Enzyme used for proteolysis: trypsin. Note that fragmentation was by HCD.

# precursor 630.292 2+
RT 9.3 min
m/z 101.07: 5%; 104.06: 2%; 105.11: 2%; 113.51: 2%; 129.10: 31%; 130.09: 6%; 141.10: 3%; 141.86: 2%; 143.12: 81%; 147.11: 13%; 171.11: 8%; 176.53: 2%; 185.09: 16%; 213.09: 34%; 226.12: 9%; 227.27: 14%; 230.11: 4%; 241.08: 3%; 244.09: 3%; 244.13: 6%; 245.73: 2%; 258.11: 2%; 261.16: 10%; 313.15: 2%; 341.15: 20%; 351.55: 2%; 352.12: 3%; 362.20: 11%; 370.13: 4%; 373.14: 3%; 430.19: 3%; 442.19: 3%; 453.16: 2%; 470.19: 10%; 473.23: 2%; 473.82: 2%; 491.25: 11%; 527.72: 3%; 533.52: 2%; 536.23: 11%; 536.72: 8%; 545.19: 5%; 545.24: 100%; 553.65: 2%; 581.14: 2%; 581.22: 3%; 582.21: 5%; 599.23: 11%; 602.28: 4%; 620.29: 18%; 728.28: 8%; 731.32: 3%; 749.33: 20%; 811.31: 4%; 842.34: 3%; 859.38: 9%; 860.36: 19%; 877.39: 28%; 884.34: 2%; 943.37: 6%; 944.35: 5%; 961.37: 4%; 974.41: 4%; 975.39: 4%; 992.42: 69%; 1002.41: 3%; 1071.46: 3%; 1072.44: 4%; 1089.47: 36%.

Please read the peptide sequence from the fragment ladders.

The precursor has m/z 630.292 and charge 2+, which gives a neutral mass of 1258.569 Da.

For the y series, read from the C-terminus and start from water plus a proton (19.018):
y1 147.11: +128.09 = K
y2 261.16: +114.05 = N
y3 362.20: +101.04 = T
y4 491.25: +129.05 = E
y5 620.29: +129.04 = E
y6 749.33: +129.04 = E
y7 877.39: +128.06 = Q
y8 992.42: +115.03 = D
y9 1089.47: +97.05 = P
Step from the final y ion to the whole peptide (MH+): 170.11 = a gap, perhaps A + V, or G + L/I

Combined: <gap 170.11>PDQEEETNK. These steps give only the mass of each gap.

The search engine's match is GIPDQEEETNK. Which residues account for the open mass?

GI accounts for the 170.11 gap (calc. 170.106).
Calculated mass 1258.568 Da; observed 1258.569 Da.

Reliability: high, 99%
Peak annotations: 101.07 is imm. Q | 129.10 is y1-H2O | 130.09 is y1-NH3 | 143.12 is a2 | 147.11 is y1 | 171.11 is b2 | 185.09 is internal-PD-CO | 213.09 is internal-PD | 230.11 is internal-QE-CO | 244.09 is internal-DQ | 244.13 is y2-NH3 | 258.11 is internal-QE | 261.16 is y2 | 341.15 is internal-PDQ | 362.20 is y3 | 373.14 is internal-DQE | 430.19 is y7-H2O^2 | 470.19 is internal-PDQE | 473.23 is y4-H2O | 491.25 is y4 | 536.23 is y9-H2O^2 | 536.72 is y9-NH3^2 | 545.24 is y9^2 | 599.23 is internal-PDQEE | 602.28 is y5-H2O | 620.29 is y5 | 728.28 is internal-PDQEEE | 731.32 is y6-H2O | 749.33 is y6 | 859.38 is y7-H2O | 860.36 is y7-NH3 | 877.39 is y7 | 974.41 is y8-H2O | 975.39 is y8-NH3 | 992.42 is y8 | 1071.46 is y9-H2O | 1072.44 is y9-NH3 | 1089.47 is y9